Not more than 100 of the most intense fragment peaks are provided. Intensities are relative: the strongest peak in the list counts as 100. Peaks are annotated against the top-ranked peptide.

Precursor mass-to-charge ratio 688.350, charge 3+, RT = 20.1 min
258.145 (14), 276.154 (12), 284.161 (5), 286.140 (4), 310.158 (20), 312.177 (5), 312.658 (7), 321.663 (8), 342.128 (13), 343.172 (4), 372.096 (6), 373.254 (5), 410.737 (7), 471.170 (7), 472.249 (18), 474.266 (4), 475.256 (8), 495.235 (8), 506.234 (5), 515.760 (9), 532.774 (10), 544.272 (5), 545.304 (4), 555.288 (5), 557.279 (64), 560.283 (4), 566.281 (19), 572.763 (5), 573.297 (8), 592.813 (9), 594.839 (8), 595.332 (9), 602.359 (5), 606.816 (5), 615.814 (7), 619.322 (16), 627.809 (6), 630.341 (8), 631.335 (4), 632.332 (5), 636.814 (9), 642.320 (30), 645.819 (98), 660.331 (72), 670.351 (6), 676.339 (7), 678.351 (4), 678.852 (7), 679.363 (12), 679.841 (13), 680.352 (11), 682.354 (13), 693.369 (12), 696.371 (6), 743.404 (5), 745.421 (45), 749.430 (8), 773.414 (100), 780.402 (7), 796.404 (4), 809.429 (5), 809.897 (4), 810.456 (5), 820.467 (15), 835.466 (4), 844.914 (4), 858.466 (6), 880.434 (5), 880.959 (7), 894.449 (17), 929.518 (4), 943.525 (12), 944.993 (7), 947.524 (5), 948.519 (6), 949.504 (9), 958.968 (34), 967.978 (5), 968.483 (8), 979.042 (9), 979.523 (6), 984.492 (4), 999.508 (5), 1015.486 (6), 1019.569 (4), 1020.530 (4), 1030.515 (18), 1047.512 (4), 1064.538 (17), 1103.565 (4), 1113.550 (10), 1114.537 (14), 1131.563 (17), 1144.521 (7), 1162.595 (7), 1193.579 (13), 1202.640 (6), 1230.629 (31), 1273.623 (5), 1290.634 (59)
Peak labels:
276.154: y2+
602.359: y5+
749.430: y6+
820.467: y7+
410.737: y7++
949.504: y8+
475.256: y8++
1064.538: y9+
532.774: y9++
1193.579: y10+
1290.634: y11+
645.819: y11++
796.404: y14++
472.249: b4+
573.297: b5+
660.331: b6+
773.414: b7+
999.508: b9+
1114.537: b10+
844.914: b15++
894.449: b16++
958.968: b17++
258.145: y2-H2O+
1047.512: y9-NH3+
636.814: y11-H2O++
555.288: b5-H2O+
642.320: b6-H2O+
321.663: b6-H2O++
545.304: a5+
632.332: a6+
745.421: a7+
682.354: p-H2O+++
342.128: int. PED
471.170: int. PEDE
Peptide: RVTDTSIPEDEAFRAVEK (0.99)
Formula: C88H143N25O32
Calculated mass: 2062.0331 Da
Intensity explained: 55%
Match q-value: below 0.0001
Neutral mass: 2062.028 Da
Order not shown by the fragments: R1-D4, R14-A15

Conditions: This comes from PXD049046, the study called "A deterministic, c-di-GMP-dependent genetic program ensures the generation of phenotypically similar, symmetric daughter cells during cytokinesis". The sample comes from Myxococcus xanthus. Experimental condition: material: cells; treatment: biotin 100 µM and cephalexin 35 µg/ml; time: 4 h; medium: 1% CTT liquid medium; extract: streptavidin enrichment of biotinylated proteins, on-bead tryptic digest. Proteins were cut into peptides with trypsin. These are HCD spectra acquired on Orbitrap Exploris 480.